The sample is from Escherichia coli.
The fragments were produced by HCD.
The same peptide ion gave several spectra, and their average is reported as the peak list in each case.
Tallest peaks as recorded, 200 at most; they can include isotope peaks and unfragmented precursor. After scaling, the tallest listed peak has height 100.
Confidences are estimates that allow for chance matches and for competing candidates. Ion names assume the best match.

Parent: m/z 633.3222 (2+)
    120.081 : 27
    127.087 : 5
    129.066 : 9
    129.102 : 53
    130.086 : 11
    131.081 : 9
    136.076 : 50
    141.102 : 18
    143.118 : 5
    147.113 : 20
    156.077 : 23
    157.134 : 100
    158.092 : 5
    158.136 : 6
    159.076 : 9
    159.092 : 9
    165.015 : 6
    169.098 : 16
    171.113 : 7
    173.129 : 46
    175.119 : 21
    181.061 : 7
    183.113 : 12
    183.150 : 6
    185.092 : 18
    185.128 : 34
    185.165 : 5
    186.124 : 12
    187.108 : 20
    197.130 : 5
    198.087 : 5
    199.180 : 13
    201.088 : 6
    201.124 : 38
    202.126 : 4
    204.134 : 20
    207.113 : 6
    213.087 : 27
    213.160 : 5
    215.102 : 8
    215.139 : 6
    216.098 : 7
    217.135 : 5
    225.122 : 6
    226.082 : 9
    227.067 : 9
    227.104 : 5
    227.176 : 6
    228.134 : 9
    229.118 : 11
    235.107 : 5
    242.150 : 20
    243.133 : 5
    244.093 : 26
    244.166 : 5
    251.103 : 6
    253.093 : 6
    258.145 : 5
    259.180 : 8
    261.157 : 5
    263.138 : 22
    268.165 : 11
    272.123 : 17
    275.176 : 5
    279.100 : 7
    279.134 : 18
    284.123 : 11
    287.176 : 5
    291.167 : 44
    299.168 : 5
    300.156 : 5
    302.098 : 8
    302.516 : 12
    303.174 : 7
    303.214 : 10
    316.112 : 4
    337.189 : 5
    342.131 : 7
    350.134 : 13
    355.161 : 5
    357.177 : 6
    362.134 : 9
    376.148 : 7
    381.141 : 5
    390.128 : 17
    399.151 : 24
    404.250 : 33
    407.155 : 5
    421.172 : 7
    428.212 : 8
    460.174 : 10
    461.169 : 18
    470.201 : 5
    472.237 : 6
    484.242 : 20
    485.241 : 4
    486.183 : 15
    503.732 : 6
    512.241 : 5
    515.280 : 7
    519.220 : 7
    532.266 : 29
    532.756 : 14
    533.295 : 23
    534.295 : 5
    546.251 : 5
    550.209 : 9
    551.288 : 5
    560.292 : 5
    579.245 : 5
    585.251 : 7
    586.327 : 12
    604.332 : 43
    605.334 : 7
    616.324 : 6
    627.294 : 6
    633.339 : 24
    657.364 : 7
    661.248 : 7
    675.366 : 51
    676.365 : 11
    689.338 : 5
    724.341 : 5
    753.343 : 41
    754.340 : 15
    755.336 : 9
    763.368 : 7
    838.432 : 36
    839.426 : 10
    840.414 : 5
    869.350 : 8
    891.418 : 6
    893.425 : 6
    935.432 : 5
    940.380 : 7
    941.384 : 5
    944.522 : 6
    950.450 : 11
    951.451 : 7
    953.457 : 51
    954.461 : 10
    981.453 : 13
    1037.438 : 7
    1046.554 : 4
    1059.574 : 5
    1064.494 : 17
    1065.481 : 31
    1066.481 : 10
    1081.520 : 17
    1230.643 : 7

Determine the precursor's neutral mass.
The value is 1264.630 Da, the product of (m/z − 1.00728) and 2.

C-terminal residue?
That is lysine (K).

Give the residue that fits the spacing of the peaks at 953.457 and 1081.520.
The distance between the peaks is 128.063, which fits the residue mass of glutamine (Q), 128.059.

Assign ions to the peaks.
y1 (147.11), y2 (204.13), y3 (291.17), y4 (404.25), y5 (533.30), y6 (604.33), y7 (675.37), y8 (838.43), y9 (953.46), y10 (1081.52), b2 (185.13), b4 (428.21), y1-H2O (129.10), y1-NH3 (130.09), y2-H2O (186.12), y2-NH3 (187.11), y5-H2O (515.28), y6-H2O (586.33), y7-H2O (657.36), y10-NH3 (1064.49), a2 (157.13), internal-LSG (258.15), internal-AAE (272.12), internal-DYA (350.13), internal-LQD (357.18), internal-QDY (407.16), internal-DYAA (421.17), imm(Y) (136.08), a2 isotope (158.14), y5 isotope (534.30), y6 isotope (605.33), y7 isotope (676.37), y8 isotope (839.43), y9 isotope (954.46)

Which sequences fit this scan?
ALQDYAAELSGK, very high